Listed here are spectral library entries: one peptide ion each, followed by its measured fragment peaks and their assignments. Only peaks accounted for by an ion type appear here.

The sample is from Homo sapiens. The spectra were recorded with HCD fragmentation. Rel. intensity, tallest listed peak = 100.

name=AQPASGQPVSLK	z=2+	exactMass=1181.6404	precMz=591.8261
983.55|100 (y10)
492.28|95 (y10(2+))
815.46|42 (y8)
200.10|34 (b2)
543.35|27 (y5)
183.08|25 (b2-NH3)
886.50|20 (y9)
169.10|16 (int. PA)
483.27|13 (y10-H2O(2+))
141.10|12 (int. PA-CO)
441.21|10 (int. PASGQ)
728.43|10 (y7)
347.23|6 (y3)
256.13|5 (int. PAS)
147.11|4 (y1)
172.11|3 (a2)
129.10|3 (y1-H2O)
260.20|3 (y2)
965.53|2 (y10-H2O)
130.09|2 (y1-NH3)
547.30|2 (y11-H2O(2+))
1094.57|2 (y11-NH3)
671.40|1 (y6)
Confidence: 99%

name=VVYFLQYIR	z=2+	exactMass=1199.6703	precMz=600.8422
1002.54|100 (y7)
171.15|92 (a2)
136.08|54 (Y immonium)
692.41|51 (y5)
199.14|49 (b2)
839.48|48 (y6)
86.10|31 (L/I immonium)
120.08|28 (F immonium)
283.14|26 (int. YF-CO)
579.32|25 (y4)
175.12|14 (y1)
311.14|13 (int. YF)
451.27|11 (y3)
362.21|8 (b3)
84.04|8 (Q-NH3 immonium)
1101.61|7 (y8)
288.20|5 (y2)
562.30|4 (y4-NH3)
434.24|3 (y3-NH3)
985.52|3 (y7-NH3)
424.23|3 (int. YFL)
242.15|2 (int. LQ)
Confidence: 99%

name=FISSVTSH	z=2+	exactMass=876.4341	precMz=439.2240
233.16|100 (a2)
617.29|79 (y6)
120.08|60 (F immonium)
156.08|37 (y1)
243.11|24 (y2)
344.16|20 (y3)
261.16|15 (b2)
599.28|10 (y6-H2O)
530.26|10 (y5)
110.07|9 (H immonium)
730.37|6 (y7)
443.23|6 (y4)
225.10|5 (y2-H2O)
201.12|3 (int. IS)
175.07|1 (int. SS)
Confidence: 99%